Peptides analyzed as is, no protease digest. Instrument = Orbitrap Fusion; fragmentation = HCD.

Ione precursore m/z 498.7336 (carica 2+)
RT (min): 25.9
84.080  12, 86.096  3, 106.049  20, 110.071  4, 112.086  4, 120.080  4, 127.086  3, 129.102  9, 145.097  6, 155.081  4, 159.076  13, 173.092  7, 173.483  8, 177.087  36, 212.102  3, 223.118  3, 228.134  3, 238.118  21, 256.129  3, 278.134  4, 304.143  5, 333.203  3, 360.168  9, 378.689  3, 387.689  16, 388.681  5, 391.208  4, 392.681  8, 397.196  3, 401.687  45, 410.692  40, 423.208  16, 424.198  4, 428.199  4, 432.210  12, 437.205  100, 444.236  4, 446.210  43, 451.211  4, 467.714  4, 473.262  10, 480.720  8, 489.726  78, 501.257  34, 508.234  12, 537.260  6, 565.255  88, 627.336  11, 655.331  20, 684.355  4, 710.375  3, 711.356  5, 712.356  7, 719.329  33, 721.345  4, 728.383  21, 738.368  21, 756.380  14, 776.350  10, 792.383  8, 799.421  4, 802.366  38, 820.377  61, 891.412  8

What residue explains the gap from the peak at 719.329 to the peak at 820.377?
A gap of 101.048 fits threonine (T), residue mass 101.048.

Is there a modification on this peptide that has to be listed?
Yes, the peptide has oxidation on M2.

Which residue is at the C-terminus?
Serine, symbol S.

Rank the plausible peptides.
RM[+15.9949]FGGPGTAS
Confidence in the match: 99%

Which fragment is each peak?
y(1) +S: 106.049
y(2) +A: 177.087
y(3) +T: 278.134
y(5) +PG: 432.210
b(2) +RM[+15.9949]: 304.143
b(3) +F: 451.211
b(4) +G: 508.234
b(5) +G: 565.255
b(7) +PG: 719.329
b(7)^2: 360.168
b(8) +T: 820.377
b(8)^2: 410.692
b(9) +A: 891.412
b(9)^2: 446.210
y(2)-H2O: 159.076
b(4)-CH4SO: 444.236
b(5)-CH4SO: 501.257
b(7)-CH4SO: 655.331
b(8)-CH4SO: 756.380
b(8)-H2O: 802.366
b(8)-H2O^2: 401.687
b(9)-H2O^2: 437.205
a(5): 537.260
a(8): 792.383
precursor-H2O^2: 489.726
GP-CO internal: 127.086
TA-CO internal: 145.097
GP internal: 155.081
TA internal: 173.092
GGP internal: 212.102
PGT-H2O internal: 238.118
PGT internal: 256.129
Imm-R-NH3: 112.086
Imm-F: 120.080

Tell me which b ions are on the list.
b2, b3, b4, b5, b7, b8 and b9.

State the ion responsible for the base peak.
m/z 437.205: b(9)-H2O^2, the first 9 residues (RMFGGPGTA), charge 2+ after loss of water.